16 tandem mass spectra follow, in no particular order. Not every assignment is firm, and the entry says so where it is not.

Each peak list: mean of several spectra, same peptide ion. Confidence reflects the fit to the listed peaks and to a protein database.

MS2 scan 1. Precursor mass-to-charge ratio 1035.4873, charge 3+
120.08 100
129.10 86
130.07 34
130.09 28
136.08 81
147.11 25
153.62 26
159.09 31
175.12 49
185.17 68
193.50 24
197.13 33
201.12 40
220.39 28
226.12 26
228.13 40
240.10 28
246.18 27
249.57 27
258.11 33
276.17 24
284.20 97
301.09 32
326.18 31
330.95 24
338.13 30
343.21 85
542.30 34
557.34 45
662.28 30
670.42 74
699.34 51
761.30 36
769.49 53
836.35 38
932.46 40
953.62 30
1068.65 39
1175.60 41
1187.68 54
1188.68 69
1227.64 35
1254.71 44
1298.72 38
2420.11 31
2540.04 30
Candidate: MEPELVC(+57.02)DSDDLDALM(+15.99)DADALVITLPAR
Est. probability: 0.85
Competing matches: anything else (prob. 0.15)
Calculated mass: 3103.4400 Da
Order not shown by the fragments: M1-V6, C7-M16, D17-A18, A20-L21, T24-L25, P26-A27
Peak assignments:
- 175.12: y1
- 343.21: y3
- 557.34: y5
- 670.42: y6
- 769.49: y7
- 953.62: y9
- 1068.65: y10
- 1254.71: y12
- 699.34: b6
- 326.18: y3-NH3
- 258.11: int(ADA)
- 284.20: int(ALV)

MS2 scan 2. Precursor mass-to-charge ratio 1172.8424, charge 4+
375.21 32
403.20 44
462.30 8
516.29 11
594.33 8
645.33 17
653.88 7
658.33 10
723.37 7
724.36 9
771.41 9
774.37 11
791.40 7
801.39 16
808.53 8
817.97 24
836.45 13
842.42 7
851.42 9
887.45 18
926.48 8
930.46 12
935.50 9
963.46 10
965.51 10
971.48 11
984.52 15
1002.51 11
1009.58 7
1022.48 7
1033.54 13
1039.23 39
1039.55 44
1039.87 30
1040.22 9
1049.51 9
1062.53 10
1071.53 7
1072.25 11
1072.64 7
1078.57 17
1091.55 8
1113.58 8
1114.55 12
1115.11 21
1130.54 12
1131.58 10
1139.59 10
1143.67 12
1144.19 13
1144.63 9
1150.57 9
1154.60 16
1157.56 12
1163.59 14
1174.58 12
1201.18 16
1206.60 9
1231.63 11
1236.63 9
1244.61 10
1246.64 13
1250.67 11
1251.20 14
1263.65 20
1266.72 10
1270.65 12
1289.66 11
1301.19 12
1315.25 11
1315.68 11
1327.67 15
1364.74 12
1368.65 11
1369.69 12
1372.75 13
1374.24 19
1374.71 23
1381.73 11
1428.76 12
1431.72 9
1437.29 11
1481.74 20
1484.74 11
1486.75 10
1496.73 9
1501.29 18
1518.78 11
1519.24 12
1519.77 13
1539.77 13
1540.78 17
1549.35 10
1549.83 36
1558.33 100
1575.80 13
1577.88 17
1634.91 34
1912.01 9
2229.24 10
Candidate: LRDTQNSDNIESLDVAGLFVAIGHSPNTAIFEGQLELENGYIK
Est. probability: 0.90
Competing matches: none
Calculated mass: 4687.3406 Da
Order not shown by the fragments: L1-D8, N9-I10, E11-L13, V15-L18, F19-G23, H24-A29, F31-E32, N39-K43
Peak assignments:
- 594.33: y5
- 723.37: y6
- 836.45: y7
- 965.51: y8
- 1078.57: y9
- 1206.60: y10
- 1263.65: y11
- 1539.77: y13
- 1130.54: y20 2+
- 1374.24: y25 2+
- 930.46: b8
- 1157.56: b10
- 1486.75: b13
- 801.39: b14 2+
- 971.48: b18 2+
- 1518.78: b29 2+
- 1246.64: y11-NH3
- 1374.71: y12-H2O
- 1634.91: y14-H2O
- 1150.57: y21-NH3 2+
- 1139.59: b10-H2O
- 842.42: b15-NH3 2+
- 1540.78: y13 M+1

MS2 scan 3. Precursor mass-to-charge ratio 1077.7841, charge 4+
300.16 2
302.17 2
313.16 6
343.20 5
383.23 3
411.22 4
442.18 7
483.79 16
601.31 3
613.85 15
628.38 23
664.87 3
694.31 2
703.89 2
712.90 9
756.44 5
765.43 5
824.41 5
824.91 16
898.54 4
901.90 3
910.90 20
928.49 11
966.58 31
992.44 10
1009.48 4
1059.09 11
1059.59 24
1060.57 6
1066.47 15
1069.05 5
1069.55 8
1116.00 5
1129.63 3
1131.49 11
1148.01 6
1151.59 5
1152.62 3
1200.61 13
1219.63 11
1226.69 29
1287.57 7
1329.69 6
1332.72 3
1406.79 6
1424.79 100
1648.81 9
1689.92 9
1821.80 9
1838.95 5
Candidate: MFYPC(+57.02)NYGYINHTLSLDGDPVDVLVPTPYPLQPGSVIR
Est. probability: 0.60
Competing matches: anything else (prob. 0.40)
Peak assignments:
- 628.38: y6
- 756.44: y7
- 966.58: y9
- 483.79: y9 2+
- 1129.63: y10
- 1226.69: y11
- 613.85: y11 2+
- 1424.79: y13
- 712.90: y13 2+
- 442.18: b3
- 1131.49: b19 2+
- 703.89: y13-H2O 2+
- 302.17: int(TLS)
- 411.22: int(PVDV)

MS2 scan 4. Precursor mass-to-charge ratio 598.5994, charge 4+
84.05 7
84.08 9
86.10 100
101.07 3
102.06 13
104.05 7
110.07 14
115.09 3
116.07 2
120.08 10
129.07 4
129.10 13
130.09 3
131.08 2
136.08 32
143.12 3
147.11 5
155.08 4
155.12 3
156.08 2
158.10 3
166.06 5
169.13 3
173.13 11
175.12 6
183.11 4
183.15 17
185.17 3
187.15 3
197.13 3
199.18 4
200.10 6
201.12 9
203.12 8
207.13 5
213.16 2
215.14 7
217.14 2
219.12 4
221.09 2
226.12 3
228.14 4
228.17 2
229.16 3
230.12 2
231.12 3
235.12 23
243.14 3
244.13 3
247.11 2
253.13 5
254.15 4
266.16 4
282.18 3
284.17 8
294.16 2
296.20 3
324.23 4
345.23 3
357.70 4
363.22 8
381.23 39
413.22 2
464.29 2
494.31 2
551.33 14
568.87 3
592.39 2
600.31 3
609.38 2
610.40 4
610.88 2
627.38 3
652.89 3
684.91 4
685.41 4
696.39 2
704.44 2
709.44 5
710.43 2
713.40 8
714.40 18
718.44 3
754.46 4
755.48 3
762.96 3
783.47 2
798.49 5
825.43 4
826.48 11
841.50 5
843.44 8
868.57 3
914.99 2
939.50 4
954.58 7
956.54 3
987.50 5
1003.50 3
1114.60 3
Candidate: LSAGDRLIKPLLGTLEYGLPHK
Est. probability: 0.99
Competing matches: none
Calculated mass: 2390.3686 Da
Order not shown by the fragments: L1-S2, A3-R6, P10-L12, G13-T14
Peak assignments:
- 147.11: y1
- 284.17: y2
- 381.23: y3
- 494.31: y4
- 551.33: y5
- 714.40: y6
- 357.70: y6 2+
- 843.44: y7
- 1114.60: y10
- 783.47: y14 2+
- 201.12: b2
- 600.31: b6
- 713.40: b7
- 826.48: b8
- 954.58: b9
- 718.44: b14 2+
- 129.10: y1-H2O
- 130.09: y1-NH3
- 266.16: y2-H2O
- 363.22: y3-H2O
- 825.43: y7-H2O
- 413.22: y7-H2O 2+
- 939.50: y8-NH3
- 183.11: b2-H2O
- 254.15: b3-H2O
- 709.44: b14-H2O 2+
- 173.13: a2
- 685.41: a7
- 798.49: a8
- 101.07: int(AG-CO)
- 129.07: int(AG)
- 187.15: int(TL-CO)
- 197.13: int(TL-H2O)
- 207.13: int(PH-CO)
- 215.14: int(TL)
- 221.09: int(YG)
- 235.12: int(PH)
- 243.14: int(LE)
- 324.23: int(PLL)
- 84.05: E-H2O immonium
- 84.08: K-NH3 immonium
- 86.10: L/I immonium
- 102.06: E immonium
- 110.07: H immonium
- 136.08: Y immonium

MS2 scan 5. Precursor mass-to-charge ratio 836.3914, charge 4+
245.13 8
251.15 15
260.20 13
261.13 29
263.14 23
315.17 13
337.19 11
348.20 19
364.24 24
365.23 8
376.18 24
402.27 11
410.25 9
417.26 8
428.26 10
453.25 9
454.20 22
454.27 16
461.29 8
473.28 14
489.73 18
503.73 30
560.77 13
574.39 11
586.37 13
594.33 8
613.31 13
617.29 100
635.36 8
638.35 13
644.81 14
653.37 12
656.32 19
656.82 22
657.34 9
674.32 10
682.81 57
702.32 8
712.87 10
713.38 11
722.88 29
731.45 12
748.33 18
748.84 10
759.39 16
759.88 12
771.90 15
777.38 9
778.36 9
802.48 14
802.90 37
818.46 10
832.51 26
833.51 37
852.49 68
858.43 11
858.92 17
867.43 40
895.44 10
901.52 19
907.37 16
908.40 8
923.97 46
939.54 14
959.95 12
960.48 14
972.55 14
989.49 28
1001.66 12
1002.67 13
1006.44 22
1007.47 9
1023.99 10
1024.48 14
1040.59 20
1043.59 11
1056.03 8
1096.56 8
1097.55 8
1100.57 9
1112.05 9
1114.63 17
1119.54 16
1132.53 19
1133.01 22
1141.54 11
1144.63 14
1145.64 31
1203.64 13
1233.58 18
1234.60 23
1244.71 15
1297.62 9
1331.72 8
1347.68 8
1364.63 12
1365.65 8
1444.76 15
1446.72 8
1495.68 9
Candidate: MDSIHGHEVLN(+0.98)MMIESGEQYTHASLEAAIK
Est. probability: 0.99
Competing matches: none
Calculated mass: 3341.5366 Da
Order not shown by the fragments: M1-H7, G17-E18, S24-E26, I29-K30
Peak assignments:
- 260.20: y2
- 402.27: y4
- 731.45: y7
- 802.48: y8
- 939.54: y9
- 1040.59: y10
- 1203.64: y11
- 1331.72: y12
- 759.39: y14 2+
- 802.90: y15 2+
- 867.43: y16 2+
- 923.97: y17 2+
- 989.49: y18 2+
- 778.36: b7
- 907.37: b8
- 454.20: b8 2+
- 1006.44: b9
- 503.73: b9 2+
- 1119.54: b10
- 1234.60: b11
- 1365.65: b12
- 748.84: b13 2+
- 657.34: y12-H2O 2+
- 858.43: y16-H2O 2+
- 858.92: y16-NH3 2+
- 674.32: b12-H2O 2+
- 759.88: y14 2+ M+1

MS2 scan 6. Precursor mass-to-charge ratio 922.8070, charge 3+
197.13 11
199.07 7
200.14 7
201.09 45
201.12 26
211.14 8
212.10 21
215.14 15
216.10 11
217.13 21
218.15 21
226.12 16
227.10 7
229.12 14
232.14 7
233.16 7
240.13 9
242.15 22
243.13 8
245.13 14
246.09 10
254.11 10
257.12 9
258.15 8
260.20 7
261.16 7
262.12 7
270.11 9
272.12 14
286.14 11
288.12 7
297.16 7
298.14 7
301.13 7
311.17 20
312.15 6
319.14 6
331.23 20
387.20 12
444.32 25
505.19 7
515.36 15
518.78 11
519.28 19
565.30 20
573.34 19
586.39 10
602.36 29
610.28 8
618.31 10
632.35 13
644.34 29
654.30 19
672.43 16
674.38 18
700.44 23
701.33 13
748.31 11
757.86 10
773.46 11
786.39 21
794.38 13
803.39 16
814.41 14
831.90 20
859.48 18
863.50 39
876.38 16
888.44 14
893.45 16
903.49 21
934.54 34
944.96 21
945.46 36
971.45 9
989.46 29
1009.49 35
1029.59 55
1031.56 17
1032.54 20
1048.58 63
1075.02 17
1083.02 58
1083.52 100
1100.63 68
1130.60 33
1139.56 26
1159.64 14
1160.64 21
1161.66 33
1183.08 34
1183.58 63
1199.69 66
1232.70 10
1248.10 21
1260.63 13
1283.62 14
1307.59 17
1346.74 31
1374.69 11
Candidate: MGMGQSGVGALFNGINALNAYNAALLAK
Est. probability: 0.99
Competing matches: none
Calculated mass: 2765.3993 Da
Order not shown by the fragments: M1-Q5, S6-V8, G9-A10, F12-G14, A27-K28
Peak assignments:
- 218.15: y2
- 331.23: y3
- 444.32: y4
- 515.36: y5
- 586.39: y6
- 700.44: y7
- 863.50: y8
- 934.54: y9
- 1048.58: y10
- 1161.66: y11
- 1232.70: y12
- 1346.74: y13
- 505.19: b5
- 748.31: b8
- 876.38: b10
- 989.46: b11
- 1307.59: b14
- 200.14: y2-H2O
- 201.12: y2-NH3
- 1031.56: y10-NH3
- 971.45: b11-H2O
- 242.15: int(GAL)
- 246.09: int(GMG)
- 257.12: int(NAA)
- 319.14: int(FNG)

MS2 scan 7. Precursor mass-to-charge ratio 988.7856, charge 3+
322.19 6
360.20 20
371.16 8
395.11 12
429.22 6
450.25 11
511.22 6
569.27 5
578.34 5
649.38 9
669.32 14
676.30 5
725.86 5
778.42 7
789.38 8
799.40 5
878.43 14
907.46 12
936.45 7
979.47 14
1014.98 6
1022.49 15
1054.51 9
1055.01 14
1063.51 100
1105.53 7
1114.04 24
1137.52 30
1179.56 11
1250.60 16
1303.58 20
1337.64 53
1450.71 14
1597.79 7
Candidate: LVM(+15.99)SC(+57.02)MTPASDGTFISIDDEEAKQFR
Est. probability: 0.98
Competing matches: none
Calculated mass: 2963.3351 Da
Order not shown by the fragments: L1-M3, S4-C5, S10-D11, G12-T13, F25-R26
Peak assignments:
- 322.19: y2
- 450.25: y3
- 578.34: y4
- 649.38: y5
- 778.42: y6
- 907.46: y7
- 1022.49: y8
- 1137.52: y9
- 569.27: y9 2+
- 1250.60: y10
- 1337.64: y11
- 669.32: y11 2+
- 1450.71: y12
- 725.86: y12 2+
- 1597.79: y13
- 799.40: y13 2+
- 878.43: y15 2+
- 979.47: y17 2+
- 1014.98: y18 2+
- 1063.51: y19 2+
- 1114.04: y20 2+
- 1179.56: y21 2+
- 360.20: b3
- 1054.51: y19-H2O 2+
- 1055.01: y19-NH3 2+
- 1105.53: y20-NH3 2+
- 429.22: b4-H2O
- 1303.58: b13-CH4SO
- 371.16: int(PASD)
- 395.11: int(M(+15.99)SC(+57.02))

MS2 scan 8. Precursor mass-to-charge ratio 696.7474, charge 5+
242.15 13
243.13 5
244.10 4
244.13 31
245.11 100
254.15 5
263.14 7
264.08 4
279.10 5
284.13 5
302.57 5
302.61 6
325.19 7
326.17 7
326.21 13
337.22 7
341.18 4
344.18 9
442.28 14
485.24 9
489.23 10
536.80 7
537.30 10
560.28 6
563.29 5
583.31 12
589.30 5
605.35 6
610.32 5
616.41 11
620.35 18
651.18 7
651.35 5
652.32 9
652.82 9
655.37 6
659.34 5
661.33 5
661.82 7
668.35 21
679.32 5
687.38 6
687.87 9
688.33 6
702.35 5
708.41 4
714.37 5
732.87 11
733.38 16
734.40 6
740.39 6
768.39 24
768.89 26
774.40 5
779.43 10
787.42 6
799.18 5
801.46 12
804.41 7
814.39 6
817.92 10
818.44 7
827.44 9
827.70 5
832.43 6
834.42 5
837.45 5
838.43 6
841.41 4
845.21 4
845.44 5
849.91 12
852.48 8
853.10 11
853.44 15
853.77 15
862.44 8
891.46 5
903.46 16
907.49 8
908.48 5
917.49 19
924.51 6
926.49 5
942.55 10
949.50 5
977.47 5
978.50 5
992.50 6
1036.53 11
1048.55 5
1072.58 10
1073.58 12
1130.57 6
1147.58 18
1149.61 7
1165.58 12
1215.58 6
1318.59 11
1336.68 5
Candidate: LQQDPPRNVEGSVYDFVAEGIEEQAEYLKR
Est. probability: 0.99
Competing matches: none
Calculated mass: 3478.7005 Da
Order not shown by the fragments: L1-Q2, Q3-D4, R7-N8, G11-S12, V13-D15, G20-I21, E26-R30
Peak assignments:
- 708.41: y5
- 779.43: y6
- 907.49: y7
- 1036.53: y8
- 1165.58: y9
- 583.31: y9 2+
- 668.35: y11 2+
- 732.87: y12 2+
- 768.39: y13 2+
- 817.92: y14 2+
- 891.46: y15 2+
- 242.15: b2
- 485.24: b4
- 679.32: b6
- 949.50: b8
- 1048.55: b9
- 589.30: b10 2+
- 661.33: b12 2+
- 849.91: b15 2+
- 1147.58: y9-H2O
- 659.34: y11-H2O 2+
- 818.44: b7-NH3
- 652.32: b12-H2O 2+
- 652.82: b12-NH3 2+
- 702.35: b13-NH3 2+
- 841.41: b15-NH3 2+
- 651.35: a6
- 244.13: int(GSV)
- 661.82: b12 2+ M+1
- 733.38: y12 2+ M+1
- 768.89: y13 2+ M+1
- 908.48: y7 M+1

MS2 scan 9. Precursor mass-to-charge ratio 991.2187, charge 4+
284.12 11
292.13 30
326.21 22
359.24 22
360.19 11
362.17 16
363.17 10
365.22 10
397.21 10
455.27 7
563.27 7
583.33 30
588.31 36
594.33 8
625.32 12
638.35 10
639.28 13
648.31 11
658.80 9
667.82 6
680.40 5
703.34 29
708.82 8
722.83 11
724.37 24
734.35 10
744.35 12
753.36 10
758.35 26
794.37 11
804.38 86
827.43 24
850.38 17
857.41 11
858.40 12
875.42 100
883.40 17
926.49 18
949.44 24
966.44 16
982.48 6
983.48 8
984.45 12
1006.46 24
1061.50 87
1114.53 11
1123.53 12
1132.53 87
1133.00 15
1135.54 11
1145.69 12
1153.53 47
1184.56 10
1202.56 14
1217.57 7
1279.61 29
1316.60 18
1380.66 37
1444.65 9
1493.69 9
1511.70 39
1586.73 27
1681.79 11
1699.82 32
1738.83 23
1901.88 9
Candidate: LSHYFSDVGFYQAAIPTYYGGIMTFAWATDNDALR
Est. probability: 0.99
Competing matches: none
Calculated mass: 3960.8458 Da
Order not shown by the fragments: L1-F5, S6-D7, P16-Y18, G21-I22, N31-D32, A33-R35
Peak assignments:
- 359.24: y3
- 588.31: y5
- 703.34: y6
- 804.38: y7
- 875.42: y8
- 1061.50: y9
- 1132.53: y10
- 1279.61: y11
- 1380.66: y12
- 1511.70: y13
- 1681.79: y15
- 1738.83: y16
- 1901.88: y17
- 648.31: b5
- 850.38: b7
- 949.44: b8
- 1006.46: b9
- 1153.53: b10
- 1316.60: b11
- 658.80: b11 2+
- 1444.65: b12
- 722.83: b12 2+
- 758.35: b13 2+
- 1586.73: b14
- 1699.82: b15
- 857.41: y8-H2O
- 858.40: y8-NH3
- 1114.53: y10-H2O
- 1493.69: y13-H2O
- 1123.53: y20-NH3 2+
- 1217.57: b22-NH3 2+
- 292.13: int(YQ)
- 362.17: int(PTY)
- 363.17: int(YQA)
- 639.28: int(PTYYGG)

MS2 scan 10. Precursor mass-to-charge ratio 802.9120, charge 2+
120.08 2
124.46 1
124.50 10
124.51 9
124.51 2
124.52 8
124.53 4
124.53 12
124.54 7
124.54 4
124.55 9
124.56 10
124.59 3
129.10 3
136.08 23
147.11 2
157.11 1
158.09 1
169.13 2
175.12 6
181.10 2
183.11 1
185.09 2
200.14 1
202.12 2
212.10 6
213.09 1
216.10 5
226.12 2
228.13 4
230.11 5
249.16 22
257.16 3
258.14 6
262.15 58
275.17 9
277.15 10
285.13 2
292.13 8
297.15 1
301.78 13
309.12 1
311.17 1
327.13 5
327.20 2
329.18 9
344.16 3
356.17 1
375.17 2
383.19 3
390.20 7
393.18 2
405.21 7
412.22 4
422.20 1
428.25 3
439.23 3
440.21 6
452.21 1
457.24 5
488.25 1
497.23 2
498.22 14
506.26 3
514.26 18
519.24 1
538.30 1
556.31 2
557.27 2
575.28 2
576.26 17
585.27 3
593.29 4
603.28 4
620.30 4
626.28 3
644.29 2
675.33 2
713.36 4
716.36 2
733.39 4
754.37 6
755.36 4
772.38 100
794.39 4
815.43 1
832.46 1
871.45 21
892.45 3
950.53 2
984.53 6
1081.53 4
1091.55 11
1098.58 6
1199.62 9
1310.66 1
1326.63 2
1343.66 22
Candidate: LYQTN(+0.98)LVPVGEDQK
Est. probability: 0.99
Competing matches: none
Calculated mass: 1603.8094 Da
Order not shown by the fragments: L1-Y2
Peak assignments:
- 147.11: y1
- 275.17: y2
- 390.20: y3
- 519.24: y4
- 576.26: y5
- 675.33: y6
- 772.38: y7
- 871.45: y8
- 984.53: y9
- 277.15: b2
- 405.21: b3
- 506.26: b4
- 129.10: y1-H2O
- 257.16: y2-H2O
- 258.14: y2-NH3
- 754.37: y7-H2O
- 755.36: y7-NH3
- 1310.66: y12-H2O
- 488.25: b4-H2O
- 603.28: b5-H2O
- 716.36: b6-H2O
- 815.43: b7-H2O
- 249.16: a2
- 794.39: p-NH3 2+
- 202.12: int(QT-CO)
- 212.10: int(QT-H2O)
- 230.11: int(QT)
- 292.13: int(YQ)
- 375.17: int(YQT-H2O)
- 383.19: int(PVGE)
- 393.18: int(YQT)
- 498.22: int(PVGED)
- 626.28: int(PVGEDQ)
- 136.08: Y immonium

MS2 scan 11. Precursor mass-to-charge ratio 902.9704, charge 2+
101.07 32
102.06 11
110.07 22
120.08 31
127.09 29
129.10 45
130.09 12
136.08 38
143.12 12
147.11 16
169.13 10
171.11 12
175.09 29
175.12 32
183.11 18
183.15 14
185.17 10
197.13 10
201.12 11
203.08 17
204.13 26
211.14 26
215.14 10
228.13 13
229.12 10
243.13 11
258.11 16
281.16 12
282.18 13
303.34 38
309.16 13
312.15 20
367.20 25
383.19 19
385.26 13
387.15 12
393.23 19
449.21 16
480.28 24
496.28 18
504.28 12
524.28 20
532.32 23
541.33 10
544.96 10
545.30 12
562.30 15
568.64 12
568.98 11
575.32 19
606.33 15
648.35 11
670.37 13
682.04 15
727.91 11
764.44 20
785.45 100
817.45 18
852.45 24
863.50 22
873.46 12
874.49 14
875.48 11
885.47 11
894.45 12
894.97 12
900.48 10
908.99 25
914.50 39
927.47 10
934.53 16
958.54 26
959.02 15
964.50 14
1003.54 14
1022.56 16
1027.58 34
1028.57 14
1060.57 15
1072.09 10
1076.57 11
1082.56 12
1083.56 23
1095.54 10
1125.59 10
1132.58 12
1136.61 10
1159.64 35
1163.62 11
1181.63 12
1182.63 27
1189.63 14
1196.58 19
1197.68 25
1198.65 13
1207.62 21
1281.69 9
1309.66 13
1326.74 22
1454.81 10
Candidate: LPVDALTMM(+15.99)GLDFPLR
Est. probability: 0.85
Competing matches: LPVDALTM(+15.99)MGLDFPLR (prob. 0.05)
Calculated mass: 1803.9263 Da
Order not shown by the fragments: L1-P2, V3-A5, T7-M8, G10-D12, P14-L15
Peak assignments, taking the likeliest candidate:
- 175.12: y1
- 385.26: y3
- 532.32: y4
- 817.45: y7
- 964.50: y8
- 1196.58: y10
- 1309.66: y11
- 211.14: b2
- 496.28: b5
- 900.48: y8-CH4SO
- 1132.58: y10-CH4SO
- 183.15: a2
- 120.08: F immonium

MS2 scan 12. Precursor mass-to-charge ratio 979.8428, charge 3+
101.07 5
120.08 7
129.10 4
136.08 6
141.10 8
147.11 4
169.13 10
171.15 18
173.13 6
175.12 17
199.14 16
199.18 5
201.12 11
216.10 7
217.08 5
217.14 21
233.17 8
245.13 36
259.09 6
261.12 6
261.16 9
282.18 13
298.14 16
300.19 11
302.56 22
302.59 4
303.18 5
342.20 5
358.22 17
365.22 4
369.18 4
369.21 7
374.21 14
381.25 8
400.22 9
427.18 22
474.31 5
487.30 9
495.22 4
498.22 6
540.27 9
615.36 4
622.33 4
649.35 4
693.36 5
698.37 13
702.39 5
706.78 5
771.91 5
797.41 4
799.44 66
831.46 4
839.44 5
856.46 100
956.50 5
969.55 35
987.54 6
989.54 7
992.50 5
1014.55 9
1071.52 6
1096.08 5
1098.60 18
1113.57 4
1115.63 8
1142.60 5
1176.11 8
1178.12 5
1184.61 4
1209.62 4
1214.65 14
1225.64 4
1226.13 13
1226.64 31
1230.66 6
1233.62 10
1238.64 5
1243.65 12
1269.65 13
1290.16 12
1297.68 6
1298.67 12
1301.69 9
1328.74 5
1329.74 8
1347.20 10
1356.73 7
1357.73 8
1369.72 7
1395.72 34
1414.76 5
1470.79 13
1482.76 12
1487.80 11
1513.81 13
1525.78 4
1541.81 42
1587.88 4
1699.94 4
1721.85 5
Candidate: LMIIDWVRDTIN(+0.98)APAEELGPSQLAQR
Est. probability: 0.99
Competing matches: none
Calculated mass: 2936.5066 Da
Order not shown by the fragments: L1-M2, I4-D9, N12-A13, A15-E16
Peak assignments:
- 175.12: y1
- 303.18: y2
- 374.21: y3
- 487.30: y4
- 615.36: y5
- 702.39: y6
- 799.44: y7
- 400.22: y7 2+
- 856.46: y8
- 969.55: y9
- 1098.60: y10
- 1298.67: y12
- 1395.72: y13
- 698.37: y13 2+
- 1347.20: y24 2+
- 245.13: b2
- 358.22: b3
- 1142.60: b9
- 1243.65: b10
- 622.33: b10 2+
- 1356.73: b11
- 771.91: b13 2+
- 839.44: y8-NH3
- 1209.62: y11-H2O
- 1225.64: b10-H2O
- 1525.78: b13-NH3
- 217.14: a2
- 1328.74: a11
- 216.10: int(SQ)
- 217.08: int(DT)
- 259.09: int(EE)
- 298.14: int(PAE)
- 342.20: int(IID)
- 369.18: int(APAE)
- 427.18: int(PAEE)
- 540.27: int(PAEEL)
- 101.07: Q immonium
- 1357.73: b11 M+1

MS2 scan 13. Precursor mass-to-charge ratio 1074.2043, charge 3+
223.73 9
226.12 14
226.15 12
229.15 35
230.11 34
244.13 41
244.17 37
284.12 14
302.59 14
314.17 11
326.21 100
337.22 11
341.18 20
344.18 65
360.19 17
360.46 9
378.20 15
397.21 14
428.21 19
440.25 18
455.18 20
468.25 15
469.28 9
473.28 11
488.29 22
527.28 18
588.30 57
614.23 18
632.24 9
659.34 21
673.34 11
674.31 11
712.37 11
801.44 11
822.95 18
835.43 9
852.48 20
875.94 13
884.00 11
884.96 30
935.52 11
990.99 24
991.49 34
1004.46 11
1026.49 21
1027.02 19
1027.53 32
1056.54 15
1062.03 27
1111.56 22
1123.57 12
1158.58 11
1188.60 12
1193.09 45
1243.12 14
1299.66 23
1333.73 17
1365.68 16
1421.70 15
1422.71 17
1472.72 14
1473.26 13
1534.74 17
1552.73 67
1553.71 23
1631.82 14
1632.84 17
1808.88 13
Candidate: LYTLMN(+0.98)VYVAAPDHPIHQEPEPLSEVTR
Est. probability: 0.99
Competing matches: none
Calculated mass: 3219.5911 Da
Order not shown by the fragments: L1-Y2, M5-V7, P12-D13, P15-I16, H17-E19, P20-E21, P22-R28
Peak assignments:
- 801.44: y7
- 1027.53: y9
- 1421.70: y12
- 1631.82: y14
- 884.96: y15 2+
- 990.99: y17 2+
- 1026.49: y18 2+
- 1062.03: y19 2+
- 1111.56: y20 2+
- 1193.09: y21 2+
- 1365.68: y24 2+
- 1472.72: y26 2+
- 378.20: b3
- 244.13: y4-NH3 2+
- 344.18: y6-NH3 2+
- 875.94: y15-H2O 2+
- 360.19: b3-H2O
- 473.28: b4-H2O
- 284.12: int(APD)
- 991.49: y17 2+ M+1
- 1422.71: y12 M+1
- 1632.84: y14 M+1

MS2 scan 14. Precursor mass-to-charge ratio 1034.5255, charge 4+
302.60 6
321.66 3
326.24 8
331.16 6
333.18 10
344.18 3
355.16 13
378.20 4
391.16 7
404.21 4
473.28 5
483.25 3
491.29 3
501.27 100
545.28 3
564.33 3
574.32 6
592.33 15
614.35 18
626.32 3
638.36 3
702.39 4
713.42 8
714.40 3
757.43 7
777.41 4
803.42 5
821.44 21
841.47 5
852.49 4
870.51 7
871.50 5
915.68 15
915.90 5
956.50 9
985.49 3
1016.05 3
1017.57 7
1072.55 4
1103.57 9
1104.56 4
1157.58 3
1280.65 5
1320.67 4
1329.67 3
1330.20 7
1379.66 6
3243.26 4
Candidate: LLVM(+15.99)GGGIIGLEM(+15.99)GTVYHALGSQIDVVEM(+15.99)FDQVIPAADK
Est. probability: 0.90
Competing matches: none
Calculated mass: 4134.0727 Da
Order not shown by the fragments: L1-V3, G5-I8, G10-V27, E28-M29, A37-K39
Peak assignments:
- 333.18: y3
- 404.21: y4
- 501.27: y5
- 614.35: y6
- 713.42: y7
- 841.47: y8
- 956.50: y9
- 1103.57: y10
- 1379.66: y12
- 326.24: b3
- 473.28: b4
- 757.43: b8
- 870.51: b9
- 483.25: y5-H2O
- 1320.67: b26-NH3 2+
- 355.16: int(PAAD)
- 391.16: int(FDQ)
- 1104.56: y10 M+1

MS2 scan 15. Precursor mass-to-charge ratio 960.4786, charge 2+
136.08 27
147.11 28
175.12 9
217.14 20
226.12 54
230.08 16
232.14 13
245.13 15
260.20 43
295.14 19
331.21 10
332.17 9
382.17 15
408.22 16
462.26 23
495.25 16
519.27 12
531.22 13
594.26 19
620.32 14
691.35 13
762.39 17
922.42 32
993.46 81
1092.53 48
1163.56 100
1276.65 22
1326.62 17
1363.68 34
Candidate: MISPQSIAVAC(+57.02)AATGMVGR
Est. probability: 0.99
Competing matches: none
Calculated mass: 1918.9427 Da
Order not shown by the fragments: M1-I2, P4-Q5, G15-M16
Peak assignments:
- 175.12: y1
- 232.14: y2
- 331.21: y3
- 519.27: y5
- 620.32: y6
- 691.35: y7
- 762.39: y8
- 922.42: y9
- 993.46: y10
- 1092.53: y11
- 1163.56: y12
- 1276.65: y13
- 1363.68: y14
- 245.13: b2
- 332.17: b3
- 217.14: a2
- 226.12: int(PQ)

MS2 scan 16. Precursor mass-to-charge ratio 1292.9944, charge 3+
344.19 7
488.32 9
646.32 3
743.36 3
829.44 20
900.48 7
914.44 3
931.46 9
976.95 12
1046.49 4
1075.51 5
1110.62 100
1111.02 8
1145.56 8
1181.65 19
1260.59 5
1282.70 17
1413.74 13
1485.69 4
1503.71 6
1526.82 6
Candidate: LQGGFTGGNVDVDGSVSSQFLTALLMTAPLAPEDTVIR
Est. probability: 0.90
Competing matches: none
Calculated mass: 3875.9615 Da
Order not shown by the fragments: L1-V10, G14-V16, S17-L24, P29-L30, P32-D34, T35-R38
Peak assignments:
- 488.32: y4
- 829.44: y7
- 900.48: y8
- 1110.62: y10
- 1181.65: y11
- 1282.70: y12
- 1413.74: y13
- 1526.82: y14
- 931.46: b10
- 1046.49: b11
- 1145.56: b12
- 1260.59: b13
- 1503.71: b16
- 914.44: b10-NH3
- 1485.69: b16-H2O

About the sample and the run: Derived from Escherichia coli. Tandem mass spectra were obtained by HCD.